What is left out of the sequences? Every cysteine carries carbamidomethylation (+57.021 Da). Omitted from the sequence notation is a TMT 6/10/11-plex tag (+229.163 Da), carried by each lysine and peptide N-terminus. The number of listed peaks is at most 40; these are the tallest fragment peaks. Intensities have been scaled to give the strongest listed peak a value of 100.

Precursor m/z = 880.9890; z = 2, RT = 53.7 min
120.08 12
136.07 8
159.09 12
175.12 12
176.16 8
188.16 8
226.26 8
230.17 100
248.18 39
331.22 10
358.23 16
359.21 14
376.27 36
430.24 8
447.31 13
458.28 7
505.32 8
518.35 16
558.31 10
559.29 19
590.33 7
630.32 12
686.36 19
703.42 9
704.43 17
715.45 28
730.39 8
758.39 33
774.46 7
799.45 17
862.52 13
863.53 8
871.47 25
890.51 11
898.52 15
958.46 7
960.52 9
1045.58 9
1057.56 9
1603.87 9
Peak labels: 376.27 (y1 +K), 447.31 (y2 +A), 518.35 (y3 +A), 704.43 (y4 +W), 890.51 (y5 +W), 359.21 (b1 +E), 559.29 (b3 +AE), 630.32 (b4 +A), 758.39 (b5 +Q), 871.47 (b6 +L), 1057.56 (b7 +W), 331.22 (a1), 730.39 (a5), 159.09 (imm(W)), 230.17 (cleaved tag)
Possible sequences:
  EAEAQLWWAAK [very high]
Elemental formula: C77[13C]8H127N17[15N]2O21 | Calculated mass: 1759.9663 Da | Explained intensity: 53% | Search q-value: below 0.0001 | Organism: Homo sapiens | Neutral mass: 1759.963 Da

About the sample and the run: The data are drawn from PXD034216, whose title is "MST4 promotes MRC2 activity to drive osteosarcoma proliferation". Origin (species): Homo sapiens. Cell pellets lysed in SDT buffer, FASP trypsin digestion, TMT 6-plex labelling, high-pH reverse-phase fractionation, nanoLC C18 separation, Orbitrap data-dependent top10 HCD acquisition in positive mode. Sample details: strain: SaOS-2; material: osteosarcoma cells; tmt mix: MST4 overexpression and empty vector control, three replicates each. Digestion: trypsin. Instrument used: Orbitrap Fusion. Fragmentation used: HCD.